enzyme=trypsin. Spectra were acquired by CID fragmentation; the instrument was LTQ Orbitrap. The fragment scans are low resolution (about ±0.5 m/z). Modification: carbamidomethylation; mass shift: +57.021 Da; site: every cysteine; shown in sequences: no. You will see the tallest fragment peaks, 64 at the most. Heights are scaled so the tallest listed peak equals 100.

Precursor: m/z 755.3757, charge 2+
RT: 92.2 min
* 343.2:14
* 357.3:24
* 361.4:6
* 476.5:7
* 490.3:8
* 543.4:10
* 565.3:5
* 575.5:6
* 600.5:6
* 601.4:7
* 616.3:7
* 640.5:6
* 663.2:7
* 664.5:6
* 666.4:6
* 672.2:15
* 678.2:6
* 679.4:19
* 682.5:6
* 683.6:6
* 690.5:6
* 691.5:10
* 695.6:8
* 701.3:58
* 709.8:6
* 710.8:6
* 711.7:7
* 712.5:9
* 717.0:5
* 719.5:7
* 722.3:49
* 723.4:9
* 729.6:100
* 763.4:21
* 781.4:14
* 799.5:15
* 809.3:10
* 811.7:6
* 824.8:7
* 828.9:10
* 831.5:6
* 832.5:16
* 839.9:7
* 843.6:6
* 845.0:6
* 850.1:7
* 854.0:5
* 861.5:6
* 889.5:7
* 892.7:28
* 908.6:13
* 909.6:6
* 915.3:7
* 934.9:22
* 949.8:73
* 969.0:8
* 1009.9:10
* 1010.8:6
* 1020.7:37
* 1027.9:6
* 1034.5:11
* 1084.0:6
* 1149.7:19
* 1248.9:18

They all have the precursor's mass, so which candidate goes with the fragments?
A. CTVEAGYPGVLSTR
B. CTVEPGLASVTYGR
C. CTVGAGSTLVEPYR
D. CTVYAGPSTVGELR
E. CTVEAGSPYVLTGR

CTVEAGYPGVLSTR, choice A.

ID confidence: high
Annotation: 476.5 y4; 729.6 y7 +PGV; 892.7 y8 +Y; 949.8 y9 +G; 1020.7 y10 +A; 1149.7 y11 +E; 1248.9 y12 +V; 361.4 b3 +CTV; 490.3 b4 +E; 781.4 b7 +AGY; 1034.5 b10 +PGV; 712.5 y7-17; 343.2 b3-18; 543.4 b5-18; 600.5 b6-18; 763.4 b7-18